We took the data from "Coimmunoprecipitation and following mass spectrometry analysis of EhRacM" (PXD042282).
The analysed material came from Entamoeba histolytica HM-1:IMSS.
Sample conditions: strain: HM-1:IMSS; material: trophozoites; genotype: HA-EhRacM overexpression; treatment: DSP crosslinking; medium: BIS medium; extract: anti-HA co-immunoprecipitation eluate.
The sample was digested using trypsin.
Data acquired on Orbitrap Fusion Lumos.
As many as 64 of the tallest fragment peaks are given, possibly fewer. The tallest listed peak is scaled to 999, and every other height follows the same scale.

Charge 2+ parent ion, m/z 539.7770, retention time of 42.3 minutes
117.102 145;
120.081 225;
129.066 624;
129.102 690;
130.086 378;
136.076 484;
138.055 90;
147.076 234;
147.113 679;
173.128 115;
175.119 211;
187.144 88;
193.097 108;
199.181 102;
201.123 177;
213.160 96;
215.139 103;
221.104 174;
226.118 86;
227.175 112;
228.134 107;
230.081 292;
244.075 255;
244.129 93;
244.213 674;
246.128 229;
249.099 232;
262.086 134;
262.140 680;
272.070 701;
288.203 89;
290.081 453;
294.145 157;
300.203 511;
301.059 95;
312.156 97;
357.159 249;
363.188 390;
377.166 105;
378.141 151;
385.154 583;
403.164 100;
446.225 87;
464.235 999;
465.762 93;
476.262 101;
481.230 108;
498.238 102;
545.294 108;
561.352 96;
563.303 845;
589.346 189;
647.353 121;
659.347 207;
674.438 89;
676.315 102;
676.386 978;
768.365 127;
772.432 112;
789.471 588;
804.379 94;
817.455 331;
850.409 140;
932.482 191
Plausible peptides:
- EC[+57.0215]ILVTTDK, probability 0.99
Mods: carbamidomethylation on C2; Molecular formula: C45H79N11O17S; Explained intensity: 55%; Cleavages seen: 7 of 8; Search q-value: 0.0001; Source protein: Gal/GalNAc lectin heavy subunit, putative (EHI_046650, C4M7A1); Precursor neutral mass: 1077.539 Da; Residues the ladder does not order: E1-C2
Peak identities: 129.102 y1-H2O; 130.086 y1-NH3; 147.113 y1; 173.128 int. VT-CO; 199.181 int. IL-CO; 201.123 int. VT; 213.160 int. LV; 227.175 int. IL; 244.129 y2-H2O; 262.086 a2; 262.140 y2; 272.070 b2-H2O; 290.081 b2; 363.188 y3; 385.154 b3-H2O; 403.164 b3; 446.225 y4-H2O; 464.235 y4; 498.238 b4-H2O; 545.294 y5-H2O; 563.303 y5; 676.386 y6; 789.471 y7; 932.482 y8-NH3